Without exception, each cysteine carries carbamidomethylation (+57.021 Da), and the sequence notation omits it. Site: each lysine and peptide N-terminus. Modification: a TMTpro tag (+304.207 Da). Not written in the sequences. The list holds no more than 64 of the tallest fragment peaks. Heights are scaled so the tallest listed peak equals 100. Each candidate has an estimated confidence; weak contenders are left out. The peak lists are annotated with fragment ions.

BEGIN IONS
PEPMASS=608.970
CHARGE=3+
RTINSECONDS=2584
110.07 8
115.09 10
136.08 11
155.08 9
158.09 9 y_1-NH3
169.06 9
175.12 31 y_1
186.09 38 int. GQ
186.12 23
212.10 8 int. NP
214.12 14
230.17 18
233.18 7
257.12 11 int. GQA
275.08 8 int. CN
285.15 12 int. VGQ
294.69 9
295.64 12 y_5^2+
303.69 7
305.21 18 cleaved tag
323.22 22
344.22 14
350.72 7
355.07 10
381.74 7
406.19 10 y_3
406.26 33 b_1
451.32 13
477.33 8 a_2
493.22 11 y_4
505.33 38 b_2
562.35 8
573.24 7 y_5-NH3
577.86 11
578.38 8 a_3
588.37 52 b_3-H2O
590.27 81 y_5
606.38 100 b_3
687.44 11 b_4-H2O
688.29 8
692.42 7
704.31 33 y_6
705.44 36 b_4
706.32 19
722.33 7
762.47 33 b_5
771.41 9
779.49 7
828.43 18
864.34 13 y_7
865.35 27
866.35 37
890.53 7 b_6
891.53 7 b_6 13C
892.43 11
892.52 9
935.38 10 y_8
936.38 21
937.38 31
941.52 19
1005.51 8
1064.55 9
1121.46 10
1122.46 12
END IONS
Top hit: TVTVGQACNPSACR
Confidence: almost certain
Calculated mass: 1823.8943 Da
Intensity explained: 57%
Cleavages seen: 12 of 13
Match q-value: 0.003
Protein: Filamin-A (FLNA, P21333)
Neutral mass: 1823.888 Da
Cleavage: one end was not made by the enzyme
Order not fixed by the main ion series: A12-C13

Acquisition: The sample analysed here came from Homo sapiens. Digestion: trypsin. For these measurements the instrument was Orbitrap Exploris 480 and fragmentation was done by HCD.